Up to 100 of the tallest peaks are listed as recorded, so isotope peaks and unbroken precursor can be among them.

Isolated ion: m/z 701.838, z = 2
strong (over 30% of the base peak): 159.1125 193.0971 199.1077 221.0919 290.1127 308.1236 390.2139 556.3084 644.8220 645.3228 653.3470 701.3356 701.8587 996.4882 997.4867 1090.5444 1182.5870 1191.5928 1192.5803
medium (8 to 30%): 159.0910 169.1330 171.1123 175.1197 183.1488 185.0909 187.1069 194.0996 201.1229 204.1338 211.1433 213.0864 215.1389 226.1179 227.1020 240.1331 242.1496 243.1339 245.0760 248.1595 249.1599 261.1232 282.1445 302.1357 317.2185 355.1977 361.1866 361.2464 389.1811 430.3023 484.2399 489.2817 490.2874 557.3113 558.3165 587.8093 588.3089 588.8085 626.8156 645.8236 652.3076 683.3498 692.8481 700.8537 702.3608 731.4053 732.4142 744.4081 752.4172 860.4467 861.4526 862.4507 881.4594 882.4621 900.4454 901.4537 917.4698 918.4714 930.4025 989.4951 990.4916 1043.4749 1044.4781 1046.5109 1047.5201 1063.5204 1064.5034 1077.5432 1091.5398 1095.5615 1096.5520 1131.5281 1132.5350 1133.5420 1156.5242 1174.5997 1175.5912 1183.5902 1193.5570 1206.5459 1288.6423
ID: GYSVDEVYELTK
Match confidence: 99%
Other contenders: n/a
Chemical formula: C63H95N13O23
Bond coverage: 9 of 11
Protein: Carbamoyl phosphate synthase large chain, N-terminal section (carB1, O67869)
Protein's organism: Aquifex aeolicus
Observed mass: 1401.661 Da
Order taken from the database: G1-Y2, T11-K12
Labelled peaks:
mz,ion
248.1595,y2
361.2464,y3
490.2874,y4
653.3470,y5
752.4172,y6
881.4594,y7
996.4882,y8
1095.5615,y9
1182.5870,y10
221.0919,b2
308.1236,b3
1077.5432,y9-H2O
290.1127,b3-H2O
389.1811,b4-H2O
193.0971,a2
302.1357,SVD internal
194.0996,a2 iso1
882.4621,y7 iso1
997.4867,y8 iso1
1183.5902,y10 iso1

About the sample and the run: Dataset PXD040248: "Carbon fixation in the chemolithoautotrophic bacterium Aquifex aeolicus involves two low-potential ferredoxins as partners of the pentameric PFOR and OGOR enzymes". Sample origin: Aquifex aeolicus. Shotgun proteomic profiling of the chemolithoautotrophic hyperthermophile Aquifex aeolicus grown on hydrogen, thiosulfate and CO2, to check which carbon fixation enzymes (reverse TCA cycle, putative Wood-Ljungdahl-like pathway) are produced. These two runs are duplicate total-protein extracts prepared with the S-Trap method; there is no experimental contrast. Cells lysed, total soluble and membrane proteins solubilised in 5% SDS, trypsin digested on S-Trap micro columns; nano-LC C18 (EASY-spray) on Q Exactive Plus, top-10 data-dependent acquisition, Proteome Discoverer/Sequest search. Recorded for this sample: strain: VF5; material: cells; medium: SME mineral medium with thiosulfate under H2/CO2; time: late exponential phase; extract: total protein extract (5% SDS), S-Trap digestion. The proteins had been digested by trypsin. The peptide ions were fragmented by HCD.